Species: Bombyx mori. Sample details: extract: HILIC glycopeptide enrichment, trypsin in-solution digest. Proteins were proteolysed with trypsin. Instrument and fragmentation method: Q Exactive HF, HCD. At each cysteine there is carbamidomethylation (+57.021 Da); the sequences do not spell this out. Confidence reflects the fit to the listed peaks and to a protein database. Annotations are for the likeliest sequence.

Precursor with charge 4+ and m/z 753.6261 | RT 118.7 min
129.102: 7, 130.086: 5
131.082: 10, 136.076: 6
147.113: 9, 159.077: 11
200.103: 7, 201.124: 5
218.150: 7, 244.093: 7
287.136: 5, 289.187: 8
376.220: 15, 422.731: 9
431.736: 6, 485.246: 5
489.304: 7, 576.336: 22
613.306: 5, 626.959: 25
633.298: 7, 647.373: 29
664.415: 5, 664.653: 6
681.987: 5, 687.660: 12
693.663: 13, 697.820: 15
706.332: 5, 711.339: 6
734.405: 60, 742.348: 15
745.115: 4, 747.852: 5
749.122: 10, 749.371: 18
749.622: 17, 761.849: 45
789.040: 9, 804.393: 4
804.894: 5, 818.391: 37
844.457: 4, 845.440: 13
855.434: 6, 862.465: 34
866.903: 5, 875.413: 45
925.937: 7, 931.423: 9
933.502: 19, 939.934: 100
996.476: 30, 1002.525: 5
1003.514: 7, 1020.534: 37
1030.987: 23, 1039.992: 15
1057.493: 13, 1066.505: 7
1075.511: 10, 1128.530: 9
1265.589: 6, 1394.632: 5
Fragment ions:
y1: 147.113
y2: 218.150
y3: 289.187
y4: 376.220
y5: 489.304
y6: 576.336
y7: 647.373
y8: 734.405
y9: 862.465
y9^2+: 431.736
y10: 933.502
y11: 1020.534
b4: 485.246
b5: 613.306
b6: 742.348
b7: 855.434
b9: 1057.493
b10: 1128.530
b11: 1265.589
b11^2+: 633.298
b12: 1394.632
b12^2+: 697.820
b13^2+: 761.849
b14^2+: 818.391
b15^2+: 875.413
b16^2+: 939.934
b16^3+: 626.959
b17^2+: 996.476
b17^3+: 664.653
b18^2+: 1039.992
b18^3+: 693.663
b19^2+: 1075.511
b21^3+: 789.040
y1-H2O: 129.102
y1-NH3: 130.086
y2-NH3: 201.124
y9-H2O: 844.457
y9-NH3: 845.440
y9-H2O^2+: 422.731
y11-H2O: 1002.525
y11-NH3: 1003.514
b15-NH3^2+: 866.903
b16-NH3^2+: 931.423
b18-H2O^2+: 1030.987
b19-H2O^2+: 1066.505
parent-H2O^4+: 749.122
parent-NH3^4+: 749.371
SA-CO internal: 131.082
SA internal: 159.077
QA internal: 200.103
NE internal: 244.093
SAQ internal: 287.136
parent-NH3^4+ isotope: 749.622
Call: RQAEQELSDAHEQLNELSAQSASLSAAK
How sure: 99%
Modifications: none; Chemical formula: C123H203N39O49; Calculated monoisotopic mass: 3010.4592 Da; Intensity explained: 93%; Backbone bonds with an ion: 23 of 27; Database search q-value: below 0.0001; Order not shown by the fragments: R1-E4, S8-D9